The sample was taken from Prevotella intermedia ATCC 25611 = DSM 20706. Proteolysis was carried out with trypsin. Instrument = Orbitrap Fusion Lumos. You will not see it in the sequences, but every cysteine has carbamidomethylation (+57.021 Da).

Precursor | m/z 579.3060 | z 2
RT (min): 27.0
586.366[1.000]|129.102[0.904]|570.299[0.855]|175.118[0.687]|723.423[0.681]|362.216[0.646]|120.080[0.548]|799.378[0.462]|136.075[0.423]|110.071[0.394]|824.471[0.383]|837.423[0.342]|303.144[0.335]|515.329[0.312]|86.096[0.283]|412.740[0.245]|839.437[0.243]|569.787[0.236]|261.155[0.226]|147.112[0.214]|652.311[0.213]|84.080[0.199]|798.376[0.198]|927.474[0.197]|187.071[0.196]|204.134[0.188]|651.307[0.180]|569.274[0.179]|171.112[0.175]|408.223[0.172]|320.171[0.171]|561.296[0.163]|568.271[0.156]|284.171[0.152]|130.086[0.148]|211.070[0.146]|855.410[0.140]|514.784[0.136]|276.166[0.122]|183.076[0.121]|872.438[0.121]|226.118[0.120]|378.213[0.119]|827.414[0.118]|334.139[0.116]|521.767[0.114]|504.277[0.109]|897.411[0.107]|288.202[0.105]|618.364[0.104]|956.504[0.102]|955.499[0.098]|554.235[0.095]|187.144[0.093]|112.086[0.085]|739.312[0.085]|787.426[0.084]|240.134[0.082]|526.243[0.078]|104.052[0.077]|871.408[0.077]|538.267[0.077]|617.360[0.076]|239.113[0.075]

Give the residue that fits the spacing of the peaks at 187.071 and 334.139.
Between the peaks lies a gap of 147.068, matching phenylalanine (F), for which the residue mass is 147.068.

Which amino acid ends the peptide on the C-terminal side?
The residue is arginine (R).

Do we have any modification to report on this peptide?
No modification to report.

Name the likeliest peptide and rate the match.
EGFTHANIIR
Conf.: very strong, 99%

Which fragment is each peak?
86.096 [immonium L/I], 110.071 [immonium H], 112.086 [immonium R-17], 120.080 [immonium F], 175.118 [y1], 187.071 [b2], 239.113 [int. TH], 288.202 [y2], 334.139 [b3], 362.216 [y6^2], 412.740 [y7^2], 514.784 [y9^2], 515.329 [y4], 554.235 [b5-18], 570.299 [p-18^2], 586.366 [y5], 723.423 [y6], 739.312 [b7-18], 824.471 [y7]